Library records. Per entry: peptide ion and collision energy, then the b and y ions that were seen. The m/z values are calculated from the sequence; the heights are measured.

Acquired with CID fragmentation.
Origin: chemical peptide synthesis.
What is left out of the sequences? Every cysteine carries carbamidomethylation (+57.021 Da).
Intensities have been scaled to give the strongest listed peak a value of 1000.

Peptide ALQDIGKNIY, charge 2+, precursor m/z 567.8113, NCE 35
{182.0812, 250} (y1)
{185.1284, 19} (b2)
{295.1652, 58} (y2)
{313.1870, 38} (b3)
{409.2082, 19} (y3)
{411.7214, 19} (y7²⁺)
{420.7323, 173} (b8²⁺)
{428.2140, 77} (b4)
{475.7507, 212} (y8²⁺)
{477.2744, 615} (b9²⁺)
{537.3031, 58} (y4)
{541.2980, 250} (b5)
{594.3246, 346} (y5)
{598.3195, 58} (b6)
{707.4086, 58} (y6)
{726.4145, 115} (b7)
{822.4356, 115} (y7)
{840.4574, 539} (b8)
{950.4942, 38} (y8)
{953.5414, 1000} (b9)

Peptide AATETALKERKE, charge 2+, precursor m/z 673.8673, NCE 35
{244.1292, 10} (b3)
{276.1554, 20} (y2)
{373.1718, 10} (b4)
{401.7427, 10} (y6²⁺)
{432.2565, 160} (y3)
{474.2195, 20} (b5)
{487.7851, 130} (y8²⁺)
{536.2933, 70} (b10²⁺)
{545.2566, 70} (b6)
{552.3064, 80} (y9²⁺)
{561.2991, 270} (y4)
{600.3408, 1000} (b11²⁺)
{602.8303, 370} (y10²⁺)
{638.3488, 100} (y11²⁺)
{658.3406, 30} (b7)
{689.3940, 280} (y5)
{786.4356, 20} (b8)
{802.4781, 230} (y6)
{873.5153, 200} (y7)
{915.4782, 80} (b9)
{974.5629, 200} (y8)
{1071.5793, 80} (b10)
{1103.6055, 30} (y9)
{1204.6532, 20} (y10)

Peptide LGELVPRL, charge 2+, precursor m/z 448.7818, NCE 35
{171.1128, 69} (b2)
{242.6657, 34} (y4²⁺)
{288.2030, 17} (y2)
{300.1554, 190} (b3)
{363.7291, 69} (y6²⁺)
{383.2345, 121} (b7²⁺)
{385.2558, 1000} (y3)
{392.2398, 34} (y7²⁺)
{413.2395, 224} (b4)
{484.3242, 396} (y4)
{512.3079, 448} (b5)
{597.4083, 190} (y5)
{726.4509, 52} (y6)
{765.4617, 52} (b7)
{783.4723, 69} (y7)

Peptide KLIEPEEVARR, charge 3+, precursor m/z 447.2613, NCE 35
{175.1190, 10} (y1)
{242.1863, 10} (b2)
{251.1664, 40} (y4²⁺)
{315.6877, 70} (y5²⁺)
{420.2291, 20} (b7²⁺)
{428.7354, 150} (y7²⁺)
{484.3130, 50} (b4)
{493.2567, 80} (y8²⁺)
{549.7988, 450} (y9²⁺)
{583.3324, 30} (b10²⁺)
{606.3408, 1000} (y10²⁺)
{710.4083, 10} (b6)

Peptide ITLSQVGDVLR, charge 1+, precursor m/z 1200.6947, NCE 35
{387.2714, 1000} (y3)
{502.2984, 110} (y4)
{543.3137, 50} (b5)
{559.3198, 70} (y5)
{642.3821, 60} (b6)
{658.3882, 130} (y6)
{699.4036, 60} (b7)
{786.4468, 70} (y7)
{814.4305, 110} (b8)
{873.4789, 170} (y8)
{913.4989, 110} (b9)
{986.5629, 160} (y9)
{1026.5830, 60} (b10)
{1087.6106, 50} (y10)

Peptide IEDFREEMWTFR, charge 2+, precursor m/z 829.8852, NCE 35
{423.2350, 20} (y3)
{577.7742, 20} (y8²⁺)
{609.3143, 20} (y4)
{651.3084, 1000} (y9²⁺)
{661.3304, 20} (b5)
{708.8219, 180} (y10²⁺)
{740.3549, 90} (y5)
{773.3432, 10} (y11²⁺)
{790.3730, 30} (b6)
{869.3975, 40} (y6)
{919.4156, 50} (b7)
{998.4400, 60} (y7)
{1050.4561, 20} (b8)
{1236.5354, 20} (b9)
{1337.5830, 20} (b10)
{1484.6515, 20} (b11)

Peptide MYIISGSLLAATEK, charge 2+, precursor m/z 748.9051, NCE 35
{295.1111, 263} (b2)
{377.2031, 158} (y3)
{408.1952, 421} (b3)
{448.2402, 263} (y4)
{519.2773, 316} (y5)
{521.2792, 158} (b4)
{608.3112, 158} (b5)
{632.3614, 263} (y6)
{665.3327, 105} (b6)
{683.3848, 158} (y13²⁺)
{832.4775, 158} (y8)
{865.4488, 105} (b8)
{889.4989, 631} (y9)
{976.5309, 1000} (y10)
{978.5328, 263} (b9)
{1049.5699, 211} (b10)
{1089.6150, 684} (y11)
{1120.6071, 158} (b11)
{1202.6991, 263} (y12)

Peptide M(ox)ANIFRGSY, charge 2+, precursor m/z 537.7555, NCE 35
{182.0812, 160} (y1)
{219.0798, 280} (b2)
{241.6215, 10} (y4²⁺)
{269.1132, 70} (y2)
{315.1557, 20} (y5²⁺)
{326.1347, 60} (y3)
{333.1227, 190} (b3)
{375.1918, 30} (b6²⁺)
{403.7025, 30} (b7²⁺)
{428.7192, 40} (y7²⁺)
{446.2068, 440} (b4)
{447.2185, 440} (b8²⁺)
{482.2358, 270} (y4)
{593.2752, 70} (b5)
{629.3042, 1000} (y5)
{742.3882, 410} (y6)
{749.3763, 160} (b6)
{806.3978, 70} (b7)
{856.4312, 530} (y7)
{893.4298, 230} (b8)
{927.4683, 50} (y8)

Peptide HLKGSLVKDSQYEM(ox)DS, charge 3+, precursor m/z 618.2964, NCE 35
{221.0768, 70} (y2)
{251.1503, 50} (b2)
{262.1530, 20} (b5²⁺)
{368.1122, 140} (y3)
{379.2452, 10} (b3)
{432.2767, 170} (b8²⁺)
{489.7902, 150} (b9²⁺)
{497.1548, 120} (y4)
{523.2987, 70} (b5)
{533.3062, 120} (b10²⁺)
{559.7189, 20} (y9²⁺)
{597.3355, 910} (b11²⁺)
{609.2532, 90} (y10²⁺)
{636.3828, 40} (b6)
{660.2181, 140} (y5)
{665.7952, 30} (y11²⁺)
{678.8671, 550} (b12²⁺)
{735.4512, 130} (b7)
{737.8220, 10} (y13²⁺)
{743.3884, 850} (b13²⁺)
{788.2767, 20} (y6)
{801.8694, 20} (y14²⁺)
{816.9061, 1000} (b14²⁺)
{858.4114, 30} (y15²⁺)
{863.5461, 10} (b8)
{874.4196, 240} (b15²⁺)
{875.3087, 110} (y7)
{978.5731, 10} (b9)
{990.3357, 30} (y8)
{1118.4307, 20} (y9)

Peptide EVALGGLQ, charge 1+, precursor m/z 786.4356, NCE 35
{260.1605, 30} (y2)
{300.1554, 10} (b3)
{317.1819, 30} (y3)
{374.2034, 170} (y4)
{413.2395, 20} (b4)
{470.2609, 70} (b5)
{487.2875, 390} (y5)
{527.2824, 210} (b6)
{558.3246, 390} (y6)
{640.3665, 1000} (b7)

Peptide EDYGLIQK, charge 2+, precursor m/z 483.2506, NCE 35
{147.1128, 121} (y1)
{245.0768, 52} (b2)
{275.1714, 345} (y2)
{361.2158, 414} (y6²⁺)
{388.2554, 1000} (y3)
{408.1401, 34} (b3)
{418.7292, 34} (y7²⁺)
{465.1616, 345} (b4)
{501.3395, 172} (y4)
{558.3610, 379} (y5)
{578.2457, 34} (b5)
{691.3297, 34} (b6)
{721.4243, 138} (y6)
{819.3883, 52} (b7)
{836.4512, 34} (y7)

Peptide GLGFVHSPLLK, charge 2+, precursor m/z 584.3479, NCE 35
{171.1128, 20} (b2)
{228.1343, 80} (b3)
{260.1969, 70} (y2)
{347.7159, 320} (y6²⁺)
{373.2809, 30} (y3)
{375.2027, 130} (b4)
{397.2502, 100} (y7²⁺)
{454.7531, 20} (b9²⁺)
{470.3337, 410} (y4)
{474.2711, 140} (b5)
{499.2951, 920} (y9²⁺)
{511.2951, 20} (b10²⁺)
{555.8372, 70} (y10²⁺)
{557.3657, 560} (y5)
{611.3300, 330} (b6)
{694.4246, 1000} (y6)
{698.3621, 170} (b7)
{793.4930, 580} (y7)
{795.4148, 20} (b8)
{908.4988, 190} (b9)
{940.5615, 50} (y8)
{997.5829, 180} (y9)
{1021.5829, 390} (b10)

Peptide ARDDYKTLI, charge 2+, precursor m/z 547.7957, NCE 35
{228.1455, 43} (b2)
{245.1860, 87} (y2)
{311.1350, 11} (b5²⁺)
{343.1725, 65} (b3)
{346.2336, 33} (y3)
{375.1825, 76} (b6²⁺)
{425.7063, 207} (b7²⁺)
{434.2266, 65} (y7²⁺)
{458.1994, 359} (b4)
{474.3286, 33} (y4)
{482.2484, 1000} (b8²⁺)
{512.2771, 33} (y8²⁺)
{621.2627, 196} (b5)
{637.3920, 152} (y5)
{749.3577, 663} (b6)
{752.4189, 22} (y6)
{850.4053, 76} (b7)
{867.4458, 22} (y7)
{963.4894, 22} (b8)

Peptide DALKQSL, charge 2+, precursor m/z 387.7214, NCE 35
{132.1019, 90} (y1)
{187.0713, 500} (b2)
{219.1339, 80} (y2)
{294.6894, 80} (y5²⁺)
{300.1554, 270} (b3)
{322.1741, 50} (b6²⁺)
{330.2080, 50} (y6²⁺)
{347.1925, 70} (y3)
{428.2504, 30} (b4)
{475.2875, 650} (y4)
{556.3090, 100} (b5)
{588.3715, 1000} (y5)
{643.3409, 290} (b6)